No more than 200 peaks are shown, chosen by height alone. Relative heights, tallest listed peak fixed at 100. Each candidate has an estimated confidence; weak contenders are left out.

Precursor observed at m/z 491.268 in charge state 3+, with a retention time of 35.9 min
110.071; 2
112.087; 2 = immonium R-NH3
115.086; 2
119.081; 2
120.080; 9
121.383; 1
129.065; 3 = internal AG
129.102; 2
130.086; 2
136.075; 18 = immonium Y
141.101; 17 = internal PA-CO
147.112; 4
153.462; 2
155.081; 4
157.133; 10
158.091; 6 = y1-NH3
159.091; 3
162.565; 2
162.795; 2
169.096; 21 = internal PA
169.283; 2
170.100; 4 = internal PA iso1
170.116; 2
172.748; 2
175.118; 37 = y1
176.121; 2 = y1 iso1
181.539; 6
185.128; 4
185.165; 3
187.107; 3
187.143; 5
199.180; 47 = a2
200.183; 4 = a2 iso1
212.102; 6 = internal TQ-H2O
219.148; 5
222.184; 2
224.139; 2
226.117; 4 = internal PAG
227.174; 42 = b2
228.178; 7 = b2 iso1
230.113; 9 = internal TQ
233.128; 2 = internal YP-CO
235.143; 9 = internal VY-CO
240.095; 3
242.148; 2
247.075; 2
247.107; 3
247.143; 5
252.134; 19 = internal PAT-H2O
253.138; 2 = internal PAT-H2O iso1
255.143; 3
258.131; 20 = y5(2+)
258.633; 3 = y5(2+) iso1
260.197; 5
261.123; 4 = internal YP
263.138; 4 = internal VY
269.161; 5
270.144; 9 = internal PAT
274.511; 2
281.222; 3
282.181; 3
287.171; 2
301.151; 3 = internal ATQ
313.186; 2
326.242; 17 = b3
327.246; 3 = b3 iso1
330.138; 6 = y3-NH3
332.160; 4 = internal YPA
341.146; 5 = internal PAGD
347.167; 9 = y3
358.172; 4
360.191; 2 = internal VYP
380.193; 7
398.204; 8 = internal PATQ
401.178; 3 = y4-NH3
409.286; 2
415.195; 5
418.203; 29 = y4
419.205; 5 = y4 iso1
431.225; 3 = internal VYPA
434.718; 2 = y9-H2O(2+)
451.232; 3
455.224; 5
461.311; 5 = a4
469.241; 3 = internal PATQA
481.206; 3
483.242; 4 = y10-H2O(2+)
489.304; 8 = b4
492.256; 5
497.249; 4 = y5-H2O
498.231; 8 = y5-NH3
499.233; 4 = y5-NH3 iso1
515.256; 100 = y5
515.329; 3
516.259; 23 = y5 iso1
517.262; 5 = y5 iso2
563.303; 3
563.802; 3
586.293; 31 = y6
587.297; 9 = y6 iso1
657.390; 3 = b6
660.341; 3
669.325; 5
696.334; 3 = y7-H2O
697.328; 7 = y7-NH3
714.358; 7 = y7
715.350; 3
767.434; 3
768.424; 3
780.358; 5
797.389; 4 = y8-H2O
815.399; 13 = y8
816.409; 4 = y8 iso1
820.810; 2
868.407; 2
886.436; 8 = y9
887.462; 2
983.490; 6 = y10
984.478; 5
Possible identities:
* LLVYPATQAPAGDR - 99%
Modifications: none
Theoretical neutral mass: 1470.7831 Da
Cleavages seen: 11 of 13
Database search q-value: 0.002
Protein: Protease 1 (P15636)
Neutral mass: 1470.782 Da

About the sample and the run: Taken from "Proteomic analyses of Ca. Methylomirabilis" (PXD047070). Sample source (organism): Methylomirabilis (SeqCode). Proteomic profiling of a bioreactor enrichment culture of Candidatus Methylomirabilis performing methane-dependent complete denitrification. Per the protocol, three biological replicates were sampled at the enrichment stage (day 380) and at the purification stage (day 1330); only one run is deposited. Sample details: treatment: methane-dependent complete denitrification; method: LC-MS/MS data-dependent acquisition. Digestion of the proteins employed trypsin. The experiment used HCD for fragmentation.